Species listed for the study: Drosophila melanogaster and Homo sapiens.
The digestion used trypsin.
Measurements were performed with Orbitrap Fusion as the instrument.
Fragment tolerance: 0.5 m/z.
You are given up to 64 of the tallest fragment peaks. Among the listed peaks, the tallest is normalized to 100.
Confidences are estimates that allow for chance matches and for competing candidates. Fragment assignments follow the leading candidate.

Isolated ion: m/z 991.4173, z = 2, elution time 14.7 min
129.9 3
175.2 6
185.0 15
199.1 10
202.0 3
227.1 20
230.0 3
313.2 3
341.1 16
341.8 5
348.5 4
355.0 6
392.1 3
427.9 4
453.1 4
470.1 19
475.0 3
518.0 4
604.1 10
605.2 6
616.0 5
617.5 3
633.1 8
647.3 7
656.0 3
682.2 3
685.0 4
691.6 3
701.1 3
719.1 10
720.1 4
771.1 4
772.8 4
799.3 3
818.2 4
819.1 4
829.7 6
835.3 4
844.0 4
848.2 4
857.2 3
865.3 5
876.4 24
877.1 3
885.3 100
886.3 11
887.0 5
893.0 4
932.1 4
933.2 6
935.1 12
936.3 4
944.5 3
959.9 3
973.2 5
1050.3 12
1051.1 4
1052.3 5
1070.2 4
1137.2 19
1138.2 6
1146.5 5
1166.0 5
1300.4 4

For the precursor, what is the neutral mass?
Evaluating 2 × (m/z − 1.00728) gives 1980.820 Da.

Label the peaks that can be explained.
y16^2+ = 885.3; y16-H2O^2+ = 876.4; y11 = 1137.2; a2 = 185.0; y10 = 1050.3; y9 = 935.1; y6 = 604.1; y7 = 719.1; y11 isotope = 1138.2; y9 isotope = 936.3; y7 isotope = 720.1; y12 = 1300.4; y8 = 848.2; b8 = 932.1; y7-H2O = 701.1; y5 = 475.0; b6 = 682.2

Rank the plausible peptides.
IVPENEYSDSEDEGEGGR
How sure: 0.99
Other candidates: none found

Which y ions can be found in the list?
y5, y6, y7, y8, y9, y10, y11, y12 and y16.

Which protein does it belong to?
Histone deacetylase HDAC1 (HDAC1, Q94517, Drosophila melanogaster), residues 412 to 429; number of other genes with the same peptide: 1.

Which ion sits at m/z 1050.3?
The ion at m/z 1050.3 is y10, corresponding to the last 10 residues (DSEDEGEGGR), charge 1+.

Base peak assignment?
At m/z 885.3 the ion is y16^2+, which denotes the last 16 residues (PENEYSDSEDEGEGGR), charge 2+.